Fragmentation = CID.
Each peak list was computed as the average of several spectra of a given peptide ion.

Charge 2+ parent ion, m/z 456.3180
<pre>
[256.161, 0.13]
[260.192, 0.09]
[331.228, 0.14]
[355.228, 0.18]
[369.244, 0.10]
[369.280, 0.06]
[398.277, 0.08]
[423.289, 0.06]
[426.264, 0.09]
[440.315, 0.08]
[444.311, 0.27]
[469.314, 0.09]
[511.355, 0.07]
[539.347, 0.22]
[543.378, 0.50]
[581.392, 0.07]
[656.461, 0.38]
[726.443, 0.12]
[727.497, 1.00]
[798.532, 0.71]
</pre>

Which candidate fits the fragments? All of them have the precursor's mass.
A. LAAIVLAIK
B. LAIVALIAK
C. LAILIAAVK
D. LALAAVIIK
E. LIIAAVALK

It is A, LAAIVLAIK. The matched b and y ions number 10 for A, 5 for B, 2 for C, 6 for D and 4 for E.

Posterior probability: 0.99
Peak labels: 256.161 -> b3, 260.192 -> y2, 331.228 -> y3, 355.228 -> int(AAIV), 369.244 -> b4, 444.311 -> y4, 543.378 -> y5, 581.392 -> b6, 656.461 -> y6, 727.497 -> y7, 798.532 -> y8